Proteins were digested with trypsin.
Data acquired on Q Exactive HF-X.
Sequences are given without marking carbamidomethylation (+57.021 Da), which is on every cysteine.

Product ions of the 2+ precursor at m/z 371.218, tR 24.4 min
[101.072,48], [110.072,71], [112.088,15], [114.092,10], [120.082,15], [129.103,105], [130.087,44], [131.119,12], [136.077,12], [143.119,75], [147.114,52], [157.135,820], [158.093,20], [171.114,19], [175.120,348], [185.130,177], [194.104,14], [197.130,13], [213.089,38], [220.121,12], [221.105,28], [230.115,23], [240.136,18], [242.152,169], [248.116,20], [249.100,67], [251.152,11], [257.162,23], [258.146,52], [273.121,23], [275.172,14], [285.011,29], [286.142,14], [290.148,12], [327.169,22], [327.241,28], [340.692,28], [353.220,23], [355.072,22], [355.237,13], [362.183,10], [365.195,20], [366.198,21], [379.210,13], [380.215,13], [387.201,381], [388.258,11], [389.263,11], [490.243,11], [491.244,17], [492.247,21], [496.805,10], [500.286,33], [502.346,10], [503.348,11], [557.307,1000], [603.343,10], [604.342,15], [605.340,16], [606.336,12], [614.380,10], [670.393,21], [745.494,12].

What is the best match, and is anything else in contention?
1) LAGIPDR	probable
2) ALGLDPR	unlikely
More than one peptide fits the precursor and some of the fragments.

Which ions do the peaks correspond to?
{"imm(R-17)": 112.088, "internal GI-28": 143.119, "a2": 157.135, "y1-17": 158.093, "internal GI": 171.114, "y1": 175.120, "b2": 185.130, "internal PD": 213.089, "b3": 242.152, "y2-17": 273.121, "y2": 290.148, "a4": 327.241, "b4": 355.237, "y3": 387.201, "y4": 500.286, "y5": 557.307}